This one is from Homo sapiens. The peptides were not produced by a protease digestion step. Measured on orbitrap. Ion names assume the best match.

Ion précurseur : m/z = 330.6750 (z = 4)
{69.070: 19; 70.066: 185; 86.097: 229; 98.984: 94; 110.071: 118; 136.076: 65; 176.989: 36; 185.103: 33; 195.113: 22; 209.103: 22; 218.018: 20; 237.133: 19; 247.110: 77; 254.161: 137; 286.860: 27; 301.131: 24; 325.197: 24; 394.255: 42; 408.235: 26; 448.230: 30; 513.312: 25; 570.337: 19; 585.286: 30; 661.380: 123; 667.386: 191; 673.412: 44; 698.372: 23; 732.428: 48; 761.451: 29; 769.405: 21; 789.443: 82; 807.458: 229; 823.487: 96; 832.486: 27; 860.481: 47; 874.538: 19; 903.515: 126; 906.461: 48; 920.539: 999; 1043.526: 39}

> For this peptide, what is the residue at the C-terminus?
W = tryptophan.

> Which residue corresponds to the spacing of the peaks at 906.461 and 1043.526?
The two peaks differ by 137.065; this matches histidine (H), residue mass 137.059.

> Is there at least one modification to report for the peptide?
No, none to report.

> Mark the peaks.
y3 = 448.230; y4 = 585.286; y5 = 698.372; y6 = 769.405; y7 = 906.461; y8 = 1043.526; imm(L/I) = 86.097; imm(H) = 110.071; imm(Y) = 136.076

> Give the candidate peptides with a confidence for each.
* IYHHALHSRW, 99%

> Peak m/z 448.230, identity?
The signal at m/z 448.230 corresponds to y3, namely the last 3 residues (SRW), charge 1+.

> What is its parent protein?
Eukaryotic translation initiation factor 3 subunit C-like protein (EIF3CL, B5ME19), residues 574 to 583; number of other genes with the same peptide: 1.

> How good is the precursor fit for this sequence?
The expected m/z is 330.6744, making the error +1.9 ppm.

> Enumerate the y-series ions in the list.
y3, y4, y5, y6, y7 and y8.